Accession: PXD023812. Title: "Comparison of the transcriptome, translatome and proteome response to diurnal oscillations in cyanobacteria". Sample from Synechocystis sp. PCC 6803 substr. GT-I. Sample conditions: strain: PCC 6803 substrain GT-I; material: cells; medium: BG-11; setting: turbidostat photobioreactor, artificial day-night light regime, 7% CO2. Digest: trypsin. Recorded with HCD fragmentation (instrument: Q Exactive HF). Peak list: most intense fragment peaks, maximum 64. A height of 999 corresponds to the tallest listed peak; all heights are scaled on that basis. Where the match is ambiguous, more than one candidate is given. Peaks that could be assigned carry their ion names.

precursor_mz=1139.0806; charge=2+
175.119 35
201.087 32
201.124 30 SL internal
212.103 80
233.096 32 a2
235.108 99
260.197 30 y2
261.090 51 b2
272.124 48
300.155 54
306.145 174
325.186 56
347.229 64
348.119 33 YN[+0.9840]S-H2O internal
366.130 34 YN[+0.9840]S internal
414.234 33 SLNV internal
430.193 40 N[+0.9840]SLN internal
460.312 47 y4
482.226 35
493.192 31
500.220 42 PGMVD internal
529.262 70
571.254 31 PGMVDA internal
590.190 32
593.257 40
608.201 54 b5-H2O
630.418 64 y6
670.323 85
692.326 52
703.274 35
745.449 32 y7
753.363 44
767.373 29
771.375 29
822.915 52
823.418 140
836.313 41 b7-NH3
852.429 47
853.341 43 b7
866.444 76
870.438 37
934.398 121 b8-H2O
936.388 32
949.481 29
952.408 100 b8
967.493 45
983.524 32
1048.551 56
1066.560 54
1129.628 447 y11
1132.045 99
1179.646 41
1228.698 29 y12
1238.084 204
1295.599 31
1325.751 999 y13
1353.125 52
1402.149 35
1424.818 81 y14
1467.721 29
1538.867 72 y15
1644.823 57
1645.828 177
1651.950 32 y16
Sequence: EMYN[+0.9840]SLNVPVPGMVDAVTVLK (0.95)
Formula: C101H165N23O32S2 | Intensity explained: 51% | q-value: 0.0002 | Neutral mass: 2276.147 Da | Residues the ladder does not order: E1-M2, Y3-S5, P11-V14, A16-V17, T18-V19, L20-K21